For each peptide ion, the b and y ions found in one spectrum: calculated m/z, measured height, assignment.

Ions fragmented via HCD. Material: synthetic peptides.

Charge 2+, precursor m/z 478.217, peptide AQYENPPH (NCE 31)
156.077 28 y1+
200.103 38 b2+
253.130 19 y2+
350.182 100 y3+
363.166 4 b3+
464.225 15 y4+
593.268 8 y5+
756.331 35 y6+

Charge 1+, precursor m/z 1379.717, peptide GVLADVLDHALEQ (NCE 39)
147.076 13 y1+
157.097 28 b2+
270.181 100 b3+
341.218 27 b4+
456.245 70 b5+
555.314 38 b6+
597.299 20 y5+
668.398 7 b7+
920.484 44 b9+
991.521 31 b10+
1104.605 6 b11+

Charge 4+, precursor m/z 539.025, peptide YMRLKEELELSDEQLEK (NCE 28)
147.113 23 y1+
259.153 2 y4++
276.155 19 y2+
295.111 2 b2+
323.674 2 y5++
381.187 2 y6++
389.239 32 y3+
398.206 7 b9+++
424.703 2 y7++
451.212 6 b3+
464.911 9 b11+++
475.742 11 b7++
481.245 2 y8++
517.298 25 y4+
532.284 29 b8++
564.296 9 b4+
596.805 100 b9++
646.341 39 y5+
653.347 53 b10++
692.391 4 b5+
696.863 12 b11++
754.377 52 b12++
761.368 55 y6+
818.898 16 b13++
821.434 3 b6+
848.400 43 y7+
882.927 13 b14++
950.476 7 b7+
961.484 4 y8+
1063.560 6 b8+
1192.603 3 b9+

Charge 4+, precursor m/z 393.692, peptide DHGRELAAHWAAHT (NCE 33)
120.066 99 y1+
156.077 80 b4+++
233.611 8 b4++
253.093 22 b2+
257.124 86 y2+
293.143 7 y5++
298.133 15 b5++
310.115 5 b3+
328.162 40 y3+
329.830 10 b9+++
354.675 36 b6++
361.672 16 y6++
390.193 78 b7++
391.856 14 b10+++
397.191 12 y7++
399.199 74 y4+
415.535 16 b11+++
425.712 45 b8++
432.709 6 y8++
440.558 20 y12+++
466.216 33 b4+
486.245 20 y13+++
494.241 68 b9++
585.278 46 y5+
587.281 13 b10++
595.258 7 b5+
622.800 16 b11++
658.318 8 b12++
708.342 11 b6+
779.379 34 b7+
850.417 100 b8+
987.476 9 b9+

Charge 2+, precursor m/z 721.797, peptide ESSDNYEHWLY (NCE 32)
182.081 100 y1+
217.082 23 b2+
295.165 22 y2+
481.245 5 y3+
618.303 33 y4+
696.247 4 b6+
747.346 13 y5+
910.409 13 y6+
962.349 36 b8+
1024.452 13 y7+
1139.479 8 y8+
1148.428 17 b9+
1226.511 19 y9+
1261.512 7 b10+

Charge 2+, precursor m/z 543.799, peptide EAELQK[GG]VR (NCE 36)
175.119 47 y1+
201.087 25 b2+
274.187 26 y2+
330.130 14 b3+
516.325 57 y3+
644.384 100 y4+
757.468 66 y5+
886.510 40 y6+
957.548 4 y7+

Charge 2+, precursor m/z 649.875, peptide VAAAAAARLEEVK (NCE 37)
147.113 56 y1+
171.113 100 b2+
242.150 71 b3+
246.181 44 y2+
313.187 20 b4+
375.224 6 y3+
384.224 6 b5+
455.261 3 b6+
462.767 2 b10++
493.785 3 y9++
504.266 5 y4+
529.304 12 y10++
564.822 26 y11++
600.341 36 y12++
617.350 3 y5+
682.399 7 b8+
773.452 7 y6+
844.489 26 y7+
915.526 53 y8+
924.526 24 b10+
986.563 77 y9+
1053.569 85 b11+
1057.600 59 y10+
1128.637 65 y11+
1152.637 15 b12+
1199.674 27 y12+

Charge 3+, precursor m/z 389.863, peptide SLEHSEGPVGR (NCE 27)
175.119 14 y1+
201.123 20 b2+
214.634 55 y4++
232.140 64 y2+
243.145 10 y5++
331.209 73 y3+
342.153 1 b6++
370.664 2 b7++
419.712 52 y8++
428.262 50 y4+
467.225 16 b4+
484.233 39 y9++
485.283 80 y5+
540.775 22 y10++
554.257 7 b5+
614.326 29 y6+
701.358 100 y7+
740.321 33 b7+
838.417 6 y8+

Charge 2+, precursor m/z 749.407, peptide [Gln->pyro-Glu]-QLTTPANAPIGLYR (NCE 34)
175.119 14 y1+
225.123 6 b2+
326.171 12 b3+
338.182 16 y2+
427.219 3 b4+
508.288 16 y4+
524.271 3 b5+
536.301 17 y10++
595.309 2 b6+
621.372 3 y5+
718.425 81 y6+
780.389 8 b8+
789.462 35 y7+
903.505 43 y8+
974.542 31 y9+
1071.595 100 y10+

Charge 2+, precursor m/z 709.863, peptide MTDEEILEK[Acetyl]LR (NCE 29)
175.119 14 y1+
233.095 26 b2+
288.203 14 y2+
348.122 13 b3+
458.309 25 y3+
477.165 6 b4+
587.351 56 y4+
606.208 23 b5+
700.435 100 y5+
719.292 6 b6+
813.519 73 y6+
942.562 46 y7+
1071.604 27 y8+
1186.631 62 y9+
1287.679 22 y10+

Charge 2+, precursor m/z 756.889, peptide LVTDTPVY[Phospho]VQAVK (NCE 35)
147.113 15 y1+
213.160 57 b2+
246.181 7 y2+
314.207 8 b3+
317.218 10 y3+
429.234 6 b4+
443.725 3 y7++
445.277 18 y4+
492.252 65 y8++
530.282 4 b5+
542.776 8 y9++
544.345 17 y5+
787.375 30 y6+
886.443 19 y7+
983.496 100 y8+
1084.544 17 y9+
1199.571 10 y10+
1300.618 17 y11+

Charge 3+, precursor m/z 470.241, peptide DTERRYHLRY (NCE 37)
182.081 58 y1+
217.082 13 b2+
294.666 28 y4++
329.667 20 b5++
338.182 20 y2+
376.198 8 y5++
451.266 54 y3+
454.248 11 y6++
479.728 28 b7++
536.270 23 b8++
588.325 100 y4+
751.389 23 y5+

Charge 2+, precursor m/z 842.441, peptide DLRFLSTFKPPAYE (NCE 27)
229.118 2 b2+
311.124 3 y2+
385.219 3 b3+
479.214 8 y4+
576.266 100 y5+
603.338 14 b10++
645.372 3 b5+
651.864 4 b11++
687.382 18 b12++
704.361 5 y6+
728.385 1 y12++
732.404 1 b6+
768.914 28 b13++
784.927 42 y13++
833.452 11 b7+
851.430 1 y7+
980.520 8 b8+
1039.510 2 y9+
1108.615 53 b9+
1205.668 2 b10+

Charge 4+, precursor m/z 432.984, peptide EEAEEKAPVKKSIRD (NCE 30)
134.045 2 y1+
245.635 2 y4++
259.092 7 b2+
290.146 2 y2+
309.682 13 y5++
314.863 16 y8+++
330.130 6 b3+
338.542 2 y9+++
373.730 17 y6++
381.240 5 y10+++
403.230 5 y3+
423.264 11 y7++
424.254 12 y11+++
467.268 17 y12+++
471.790 78 y8++
490.262 45 y4+
490.947 100 y13+++
507.309 41 y9++
533.962 6 y14+++
571.356 14 y10++
618.357 35 y5+
635.878 21 y11++
700.399 5 y12++
746.452 15 y6+
845.520 3 y7+
942.573 4 y8+